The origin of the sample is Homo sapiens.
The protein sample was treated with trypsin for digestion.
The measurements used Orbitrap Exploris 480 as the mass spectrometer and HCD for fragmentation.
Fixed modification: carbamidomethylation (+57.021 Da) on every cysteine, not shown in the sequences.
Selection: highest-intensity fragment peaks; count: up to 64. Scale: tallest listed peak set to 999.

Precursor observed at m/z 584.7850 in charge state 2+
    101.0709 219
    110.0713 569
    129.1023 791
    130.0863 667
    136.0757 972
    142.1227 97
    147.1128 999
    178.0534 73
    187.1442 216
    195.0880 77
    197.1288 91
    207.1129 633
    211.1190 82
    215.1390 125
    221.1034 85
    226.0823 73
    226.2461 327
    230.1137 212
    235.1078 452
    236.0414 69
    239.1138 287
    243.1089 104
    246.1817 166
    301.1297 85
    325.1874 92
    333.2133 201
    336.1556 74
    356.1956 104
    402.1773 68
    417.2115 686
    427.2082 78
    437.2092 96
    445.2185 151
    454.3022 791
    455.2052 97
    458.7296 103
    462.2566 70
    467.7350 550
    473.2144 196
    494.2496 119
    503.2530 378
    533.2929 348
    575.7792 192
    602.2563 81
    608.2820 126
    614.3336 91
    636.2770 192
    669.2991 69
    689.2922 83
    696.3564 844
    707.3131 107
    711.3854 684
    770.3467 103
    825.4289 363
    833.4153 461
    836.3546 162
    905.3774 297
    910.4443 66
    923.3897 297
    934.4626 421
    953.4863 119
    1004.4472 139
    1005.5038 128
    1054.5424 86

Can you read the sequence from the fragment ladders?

The precursor ion at m/z 584.7850 carries charge 2+, so its neutral mass is 1167.555 Da.

Starting from water plus a proton (19.018), the y series reads from the C-terminus:
y1 147.1128: +128.0950 = K
y2 246.1817: +99.0689 = V
y3 333.2133: +87.0316 = S
y4 462.2566: +129.0433 = E
y5 533.2929: +71.0363 = A
y6 696.3564: +163.0635 = Y
y7 833.4153: +137.0589 = H
y8 934.4626: +101.0473 = T
y9 1005.5038: +71.0412 = A
The whole peptide (MH+) lies 163.06 above the last y ion, matching Y

From a start of one proton (1.007), the b ions read from the N-terminal end:
b2 235.1078: +234.1005 = a gap that fits A + Y, or F + S, or H + P (order open)
b3 336.1556: +101.0478 = T
b4 473.2144: +137.0588 = H
b5 636.2770: +163.0626 = Y
b6 707.3131: +71.0361 = A
b7 836.3546: +129.0415 = E
b8 923.3897: +87.0351 = S
From the final b ion to the full peptide (MH+, water subtracted): 227.16 = a gap that fits K + V (order open)

YATHYAESVK matches; calculated mass 1167.556 Da.

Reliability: 99%
Fragment matches:
mz,ion
147.1128,y(1)
246.1817,y(2)
333.2133,y(3)
462.2566,y(4)
533.2929,y(5)
696.3564,y(6)
833.4153,y(7)
417.2115,y(7)^2+
934.4626,y(8)
467.7350,y(8)^2+
1005.5038,y(9)
503.2530,y(9)^2+
235.1078,b(2)
336.1556,b(3)
473.2144,b(4)
636.2770,b(5)
707.3131,b(6)
836.3546,b(7)
923.3897,b(8)
129.1023,y(1)-H2O
130.0863,y(1)-NH3
458.7296,y(8)-H2O^2+
494.2496,y(9)-H2O^2+
455.2052,b(4)-H2O
905.3774,b(8)-H2O
1004.4472,b(9)-H2O
207.1129,a(2)
445.2185,a(4)
608.2820,a(5)
575.7792,precursor-H2O^2+
211.1190,int(TH-CO)
221.1034,int(TH-H2O)
239.1138,int(TH)
301.1297,int(HY)
402.1773,int(THY)
110.0713,imm H
136.0757,imm Y